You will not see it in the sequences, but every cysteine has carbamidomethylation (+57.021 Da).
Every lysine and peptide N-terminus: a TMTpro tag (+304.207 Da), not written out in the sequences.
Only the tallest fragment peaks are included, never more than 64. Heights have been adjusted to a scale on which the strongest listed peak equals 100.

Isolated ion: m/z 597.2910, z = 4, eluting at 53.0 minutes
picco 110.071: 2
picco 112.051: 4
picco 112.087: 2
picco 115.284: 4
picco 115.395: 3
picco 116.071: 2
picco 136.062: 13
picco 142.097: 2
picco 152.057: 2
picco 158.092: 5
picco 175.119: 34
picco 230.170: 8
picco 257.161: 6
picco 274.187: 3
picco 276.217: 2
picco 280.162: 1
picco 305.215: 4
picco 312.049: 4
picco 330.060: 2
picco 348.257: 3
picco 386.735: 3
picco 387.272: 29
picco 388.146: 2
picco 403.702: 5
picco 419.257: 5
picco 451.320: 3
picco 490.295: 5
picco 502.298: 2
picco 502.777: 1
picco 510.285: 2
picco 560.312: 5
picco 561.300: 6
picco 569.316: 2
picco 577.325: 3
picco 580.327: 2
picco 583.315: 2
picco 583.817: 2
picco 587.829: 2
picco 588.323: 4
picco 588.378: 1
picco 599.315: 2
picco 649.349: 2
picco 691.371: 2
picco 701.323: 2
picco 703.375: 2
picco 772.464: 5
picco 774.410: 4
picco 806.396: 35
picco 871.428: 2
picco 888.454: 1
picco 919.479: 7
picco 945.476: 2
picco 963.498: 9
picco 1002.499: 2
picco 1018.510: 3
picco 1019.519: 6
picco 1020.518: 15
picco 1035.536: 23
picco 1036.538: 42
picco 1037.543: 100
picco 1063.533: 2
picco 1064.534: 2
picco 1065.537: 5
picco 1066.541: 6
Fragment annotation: 772.464 y4, 305.215 cleaved tag, 451.320 y1, 386.735 y4(2+), 110.071 immonium H, 599.315 y8-NH3(2+), 580.327 b3, 649.349 b4-H2O, 588.378 y2
What it could be:
1. STSSETDCNDNVPSHK [probable, 90%]
Modifications: only the fixed ones
Molecular formula: C84[13C]14H158N24[15N]4O38S
Calculated monoisotopic mass: 2385.1364 Da
Matched intensity: 5%
Bond coverage: 4 of 15
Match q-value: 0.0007
Source protein: GRB2-associated-binding protein 1 (GAB1, Q13480)
Position in protein: 206-221
Organism: Homo sapiens
Observed mass: 2385.135 Da
Residues whose order the peaks leave open: S1-S3, S4-V12, P13-S14
Probably mixed in: NASNDIVR (2+, m/z 596.83): 175.119 y1, 274.187 y2, 387.272 y3, 490.295 b2, 502.298 y4, 577.325 b3, 691.371 b4, 703.375 y6, 774.410 y7, 806.396 b5, 919.479 b6

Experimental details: The origin of the sample is Homo sapiens. Cardiomyocytes were lysed in SDS, reduced, alkylated, digested with trypsin, labelled with TMTpro, pooled and split into 20 high-pH fractions. FFPE heart tissue was digested label-free. Both were run on nanoLC C18 with Orbitrap Exploris 480 DDA. The proteins underwent trypsin digestion. MS instrument: Orbitrap Exploris 480 | fragmentation: HCD.